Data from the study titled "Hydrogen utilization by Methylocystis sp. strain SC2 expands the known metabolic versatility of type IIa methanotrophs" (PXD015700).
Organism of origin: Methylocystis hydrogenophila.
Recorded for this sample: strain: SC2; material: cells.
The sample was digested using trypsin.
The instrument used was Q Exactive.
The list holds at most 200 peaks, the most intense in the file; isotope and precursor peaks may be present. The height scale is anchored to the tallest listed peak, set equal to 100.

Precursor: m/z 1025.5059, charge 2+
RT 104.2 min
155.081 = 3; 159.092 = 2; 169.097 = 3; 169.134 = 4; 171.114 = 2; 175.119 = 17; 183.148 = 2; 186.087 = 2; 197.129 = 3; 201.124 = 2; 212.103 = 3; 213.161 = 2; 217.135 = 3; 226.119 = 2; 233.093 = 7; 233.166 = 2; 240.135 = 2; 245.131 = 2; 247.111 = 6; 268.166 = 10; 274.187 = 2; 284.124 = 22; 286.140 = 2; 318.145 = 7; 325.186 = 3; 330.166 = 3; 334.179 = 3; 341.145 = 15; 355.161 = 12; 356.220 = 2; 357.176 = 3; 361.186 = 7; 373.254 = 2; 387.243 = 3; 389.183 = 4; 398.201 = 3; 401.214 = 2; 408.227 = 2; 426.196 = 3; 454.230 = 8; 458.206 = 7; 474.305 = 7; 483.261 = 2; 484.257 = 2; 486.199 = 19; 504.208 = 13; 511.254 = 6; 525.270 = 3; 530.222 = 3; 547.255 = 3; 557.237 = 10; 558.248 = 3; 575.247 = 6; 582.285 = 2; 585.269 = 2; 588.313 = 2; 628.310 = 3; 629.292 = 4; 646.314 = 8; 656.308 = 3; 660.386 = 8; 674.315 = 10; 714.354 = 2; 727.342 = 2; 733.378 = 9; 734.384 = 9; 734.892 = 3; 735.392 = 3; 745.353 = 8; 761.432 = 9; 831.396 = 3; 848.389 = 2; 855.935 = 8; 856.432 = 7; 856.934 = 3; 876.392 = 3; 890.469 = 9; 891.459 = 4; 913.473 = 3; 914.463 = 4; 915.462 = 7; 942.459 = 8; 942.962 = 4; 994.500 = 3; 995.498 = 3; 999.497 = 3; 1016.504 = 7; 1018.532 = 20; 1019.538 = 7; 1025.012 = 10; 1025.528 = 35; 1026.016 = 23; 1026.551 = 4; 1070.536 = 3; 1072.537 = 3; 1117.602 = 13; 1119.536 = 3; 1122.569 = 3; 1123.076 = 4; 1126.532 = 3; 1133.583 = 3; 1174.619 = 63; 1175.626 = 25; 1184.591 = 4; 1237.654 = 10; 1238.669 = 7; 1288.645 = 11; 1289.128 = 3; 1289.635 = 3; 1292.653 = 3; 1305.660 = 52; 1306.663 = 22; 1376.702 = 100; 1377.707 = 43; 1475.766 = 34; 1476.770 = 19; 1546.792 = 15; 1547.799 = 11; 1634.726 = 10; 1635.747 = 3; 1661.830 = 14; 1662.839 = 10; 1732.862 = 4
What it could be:
1. YGPADAVAMGVQETWTVVR (confidence 0.99)
Formula: C91H140N24O28S
Monoisotopic mass: 2048.9990 Da
Mass error: -0.8 ppm
Bonds covered: 17 of 18
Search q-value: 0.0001
Observed mass: 2048.997 Da
Fragment annotation:
y1 +R: 175.119
y2 +V: 274.187
y3 +V: 373.254
y4 +T: 474.305
y5 +W: 660.386
y6 +T: 761.432
y7 +E: 890.469
y8 +Q: 1018.532
y9 +V: 1117.602
y10 +G: 1174.619
y11 +M: 1305.660
y12 +A: 1376.702
y13 +V: 1475.766
y14 +A: 1546.792
y15 +D: 1661.830
y16 +A: 1732.862
y17^2+ +P: 915.462
b3 +YGP: 318.145
b4 +A: 389.183
b5 +D: 504.208
b6 +A: 575.247
b7 +V: 674.315
b8 +A: 745.353
b9 +M: 876.392
y11-NH3: 1288.645
b5-H2O: 486.199
b6-H2O: 557.237
b7-H2O: 656.308
b8-H2O: 727.342
a4: 361.186
prec-H2O^2+: 1016.504
GP internal: 155.081
PA internal: 169.097
AV internal: 171.114
TV internal: 201.124
GPA internal: 226.119
PAD internal: 284.124
DAV internal: 286.140
GPAD internal: 341.145
PADA internal: 355.161
VQE internal: 357.176
PADAV internal: 454.230
PADAVA internal: 525.270
Imm-W: 159.092
y8 13C: 1019.538
y10 13C: 1175.626
y11 13C: 1306.663
y12 13C: 1377.707
y13 13C: 1476.770
y14 13C: 1547.799
y15 13C: 1662.839